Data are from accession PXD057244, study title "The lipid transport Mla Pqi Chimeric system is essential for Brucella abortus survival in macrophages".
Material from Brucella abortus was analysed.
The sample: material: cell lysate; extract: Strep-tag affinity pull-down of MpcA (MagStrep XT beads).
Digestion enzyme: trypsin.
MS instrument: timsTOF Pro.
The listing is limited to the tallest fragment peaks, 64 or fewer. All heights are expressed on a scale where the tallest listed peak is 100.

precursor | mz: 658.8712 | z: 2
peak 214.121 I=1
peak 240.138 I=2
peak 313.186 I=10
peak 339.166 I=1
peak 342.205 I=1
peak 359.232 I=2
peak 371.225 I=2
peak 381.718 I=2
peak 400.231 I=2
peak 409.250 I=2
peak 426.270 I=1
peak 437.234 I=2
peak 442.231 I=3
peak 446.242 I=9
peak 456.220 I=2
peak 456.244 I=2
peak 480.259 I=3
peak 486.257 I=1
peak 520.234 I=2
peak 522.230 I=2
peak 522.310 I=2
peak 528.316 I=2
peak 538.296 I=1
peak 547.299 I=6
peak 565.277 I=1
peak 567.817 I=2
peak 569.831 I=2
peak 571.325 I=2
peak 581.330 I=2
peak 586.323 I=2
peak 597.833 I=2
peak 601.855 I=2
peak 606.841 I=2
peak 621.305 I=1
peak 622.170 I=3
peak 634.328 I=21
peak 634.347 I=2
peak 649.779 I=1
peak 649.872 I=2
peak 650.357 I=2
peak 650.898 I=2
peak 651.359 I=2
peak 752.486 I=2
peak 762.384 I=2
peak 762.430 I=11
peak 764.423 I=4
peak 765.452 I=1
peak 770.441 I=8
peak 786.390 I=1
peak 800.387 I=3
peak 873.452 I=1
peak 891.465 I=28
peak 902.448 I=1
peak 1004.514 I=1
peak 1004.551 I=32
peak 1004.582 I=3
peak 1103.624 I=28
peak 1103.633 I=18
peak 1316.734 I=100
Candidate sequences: {"NVVIEKSFGAPR": "firm"}
Mods: none
Formula: C59H97N17O17
Explained intensity: 76%
Protein: Chaperonin GroEL (groEL, P0CB35)
Precursor neutral mass: 1315.728 Da
Marked peaks: b2 (214.121) | b3 (313.186) | b6(2+) (342.205) | y7(2+) (381.718) | y4 (400.231) | b4-NH3 (409.250) | b4 (426.270) | y8-H2O(2+) (437.234) | y8(2+) (446.242) | b5-NH3 (538.296) | y5 (547.299) | y11(2+) (601.855) | y6 (634.328) | prec-H2O(2+) (649.872) | prec-NH3(2+) (650.357) | y7 (762.430) | b7 (770.441) | y8-H2O (873.452) | y8 (891.465) | y9 (1004.551) | y10 (1103.624) | prec (1316.734)